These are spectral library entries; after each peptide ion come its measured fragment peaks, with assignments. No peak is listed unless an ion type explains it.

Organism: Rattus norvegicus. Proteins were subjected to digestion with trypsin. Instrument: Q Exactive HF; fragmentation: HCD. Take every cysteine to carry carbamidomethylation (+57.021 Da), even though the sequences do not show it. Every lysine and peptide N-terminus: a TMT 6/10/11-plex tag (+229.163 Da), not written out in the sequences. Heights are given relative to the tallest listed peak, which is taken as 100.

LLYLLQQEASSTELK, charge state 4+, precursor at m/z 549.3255
101.0715=13.3% (Q immonium), 102.0556=18.1% (E immonium), 136.0761=12.9% (Y immonium), 230.1705=16.1% (whole tag), 240.0975=8.1% (internal QE-H2O),
242.1497=5.6% (internal LQ), 258.1092=7.2% (internal QE), 329.1467=7.4% (internal QEA), 343.2530=6.7% (b1), 376.2762=100.0% (y1),
456.3391=17.2% (b2), 489.3601=43.8% (y2), 618.4041=20.4% (y3), 619.4036=47.7% (b3), 719.4501=6.9% (y4),
732.4875=55.7% (b4), 845.5718=21.9% (b5), 973.6281=12.7% (b6)
Confidence: near certain

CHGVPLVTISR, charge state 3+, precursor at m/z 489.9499
110.0718=39.6% (H immonium), 158.0925=8.3% (y1-NH3), 175.1192=30.8% (y1), 183.1495=57.5% (internal PL-CO), 211.1442=45.8% (internal PL),
230.1710=28.9% (whole tag), 245.1243=8.4% (y2-NH3), 262.1521=5.6% (y2), 264.1339=65.4% (b2^2), 292.6444=97.0% (b3^2),
310.2138=7.6% (internal VPL), 342.1777=18.2% (b4^2), 375.2372=9.4% (y3), 390.2011=13.1% (b1), 393.2474=23.1% (y7^2),
476.2833=49.5% (y4), 499.2688=5.1% (a2), 527.2606=11.7% (b2), 575.3523=83.3% (y5), 584.2817=80.8% (b3),
655.3555=29.4% (a4), 683.3521=50.9% (b4), 688.4387=39.4% (y6), 768.4603=5.8% (y7-NH3), 785.4889=100.0% (y7)
Confidence: near certain

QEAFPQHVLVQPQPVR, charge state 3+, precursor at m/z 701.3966
110.0717=100.0% (H immonium), 120.0810=8.5% (F immonium), 175.1192=16.0% (y1), 209.1396=7.4% (internal HV-CO), 226.1189=14.3% (internal PQ),
230.1709=14.3% (whole tag), 237.1344=6.6% (internal HV), 354.2145=7.7% (y3-NH3), 363.1791=4.1% (internal PQH), 371.2386=5.6% (y3),
487.2701=7.3% (b2), 525.7656=5.8% (b7-NH3^2), 534.2773=43.8% (b7^2), 558.3099=22.6% (b3), 583.8118=24.9% (b8^2),
586.8480=6.1% (y10^2), 596.3516=35.7% (y5), 640.3549=13.8% (b9^2), 689.8859=6.7% (b10^2), 705.3784=60.7% (b4),
724.4116=18.6% (y6), 802.4349=4.9% (b5), 823.4807=35.2% (y7), 902.5013=8.1% (a6), 930.4899=61.2% (b6),
936.5641=71.7% (y8), 1035.6328=34.1% (y9), 1172.6942=11.5% (y10)
Confidence: near certain

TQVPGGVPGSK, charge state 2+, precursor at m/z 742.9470
230.1707=64.7% (whole tag), 331.2187=14.3% (b1), 376.2762=31.2% (y1), 459.2770=52.7% (b2), 463.3085=6.8% (y2),
530.3508=28.2% (a3), 558.3461=92.3% (b3), 617.3834=84.5% (y4), 769.4373=6.7% (b6), 868.5144=25.7% (b7),
927.5482=100.0% (y8), 1026.6106=7.0% (y9)
Confidence: near certain

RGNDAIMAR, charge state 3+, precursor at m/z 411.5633
112.0872=13.0% (R-NH3 immonium), 158.0925=11.7% (y1-NH3), 175.1191=34.6% (y1), 193.6392=23.0% (b1^2), 230.1703=42.0% (whole tag),
336.6851=34.6% (b4^2), 377.1956=21.2% (y3), 428.7463=13.5% (b6^2), 490.2809=13.8% (y4), 494.2645=8.4% (b7^2),
540.3145=100.0% (b3-NH3), 561.3206=14.4% (y5)
Confidence: near certain